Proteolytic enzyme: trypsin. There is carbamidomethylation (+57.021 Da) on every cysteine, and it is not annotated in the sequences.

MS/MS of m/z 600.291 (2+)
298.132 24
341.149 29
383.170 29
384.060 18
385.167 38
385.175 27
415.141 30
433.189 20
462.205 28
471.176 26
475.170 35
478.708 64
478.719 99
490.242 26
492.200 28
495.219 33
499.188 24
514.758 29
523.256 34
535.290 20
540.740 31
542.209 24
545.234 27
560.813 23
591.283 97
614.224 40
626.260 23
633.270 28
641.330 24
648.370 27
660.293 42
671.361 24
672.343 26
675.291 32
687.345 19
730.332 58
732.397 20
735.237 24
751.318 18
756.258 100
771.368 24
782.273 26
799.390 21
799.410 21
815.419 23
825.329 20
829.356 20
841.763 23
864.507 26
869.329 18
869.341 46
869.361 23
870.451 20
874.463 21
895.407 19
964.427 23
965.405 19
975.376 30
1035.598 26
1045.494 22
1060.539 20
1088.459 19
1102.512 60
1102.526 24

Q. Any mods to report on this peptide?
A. Yes, the peptide bears phosphorylation on Y6.

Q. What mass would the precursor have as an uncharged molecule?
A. In daltons, 1198.567, from (m/z − 1.00728) × 2.

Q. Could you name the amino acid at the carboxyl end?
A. Lysine, written K.

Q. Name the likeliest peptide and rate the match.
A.
  PGTEQY(ph)LLAK, probability 0.99

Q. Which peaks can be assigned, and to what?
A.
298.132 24 ?
341.149 29 ?
383.170 29 ?
384.060 18 ?
385.167 38 ?
385.175 27 b4
415.141 30 ?
433.189 20 ?
462.205 28 ?
471.176 26 ?
475.170 35 ?
478.708 64 ?
478.719 99 ?
490.242 26 ?
492.200 28 ?
495.219 33 b5-H2O
499.188 24 ?
514.758 29 ?
523.256 34 y8++
535.290 20 ?
540.740 31 ?
542.209 24 ?
545.234 27 ?
560.813 23 ?
591.283 97 prec-H2O++
614.224 40 int(EQY(ph)L)
626.260 23 ?
633.270 28 ?
641.330 24 ?
648.370 27 ?
660.293 42 ?
671.361 24 ?
672.343 26 ?
675.291 32 ?
687.345 19 y5
730.332 58 ?
732.397 20 ?
735.237 24 ?
751.318 18 ?
756.258 100 b6
771.368 24 ?
782.273 26 ?
799.390 21 ?
799.410 21 ?
815.419 23 ?
825.329 20 ?
829.356 20 ?
841.763 23 ?
864.507 26 ?
869.329 18 ?
869.341 46 b7
869.361 23 ?
870.451 20 ?
874.463 21 ?
895.407 19 ?
964.427 23 b8-H2O
965.405 19 b8-NH3
975.376 30 ?
1035.598 26 ?
1045.494 22 y8
1060.539 20 ?
1088.459 19 ?
1102.512 60 y9
1102.526 24 ?